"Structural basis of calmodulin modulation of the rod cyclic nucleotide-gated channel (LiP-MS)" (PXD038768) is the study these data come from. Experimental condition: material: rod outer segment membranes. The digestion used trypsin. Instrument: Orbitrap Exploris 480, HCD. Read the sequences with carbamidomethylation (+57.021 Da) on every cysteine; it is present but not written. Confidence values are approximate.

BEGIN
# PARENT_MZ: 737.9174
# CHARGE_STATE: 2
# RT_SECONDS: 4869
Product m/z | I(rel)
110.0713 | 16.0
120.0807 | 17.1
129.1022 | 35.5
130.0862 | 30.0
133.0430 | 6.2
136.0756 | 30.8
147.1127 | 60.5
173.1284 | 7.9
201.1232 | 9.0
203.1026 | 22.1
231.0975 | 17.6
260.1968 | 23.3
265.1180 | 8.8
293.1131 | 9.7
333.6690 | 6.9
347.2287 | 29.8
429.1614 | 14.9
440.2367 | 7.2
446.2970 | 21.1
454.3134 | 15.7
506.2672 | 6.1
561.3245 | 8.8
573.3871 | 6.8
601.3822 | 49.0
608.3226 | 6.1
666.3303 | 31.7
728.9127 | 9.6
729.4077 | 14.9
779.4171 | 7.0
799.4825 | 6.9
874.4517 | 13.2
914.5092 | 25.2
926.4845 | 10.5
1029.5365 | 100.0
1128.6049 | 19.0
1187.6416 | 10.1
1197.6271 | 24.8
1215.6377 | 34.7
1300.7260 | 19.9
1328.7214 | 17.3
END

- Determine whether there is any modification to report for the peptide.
  The answer is no.

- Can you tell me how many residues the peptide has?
  Residues: 13.

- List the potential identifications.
  * RVVVFPTDDVSLK 99%

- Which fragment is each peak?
  147.1127 y1 +K; 260.1968 y2 +L; 347.2287 y3 +S; 446.2970 y4 +V; 561.3245 y5 +D; 874.4517 y8 +PTD; 454.3134 b4; 601.3822 b5 +F; 799.4825 b7 +PT; 914.5092 b8 +D; 1029.5365 b9 +D; 1128.6049 b10 +V; 1215.6377 b11 +S; 608.3226 b11^2; 1328.7214 b12 +L; 129.1022 y1-H2O; 130.0862 y1-NH3; 1300.7260 y12-H2O; 506.2672 b9-H2O^2; 1197.6271 b11-H2O; 573.3871 a5; 1187.6416 a11; 728.9127 parent-H2O^2; 729.4077 parent-NH3^2; 173.1284 int(SL-CO); 201.1232 int(SL); 429.1614 int(PTDD); 120.0807 imm. F
Probably mixed in: TEYEVDSEDRSGQYSCIFLPEHAGR [z=4] - 231.0975 b2; 440.2367 y4; 666.3303 y6; 779.4171 y7; 926.4845 y8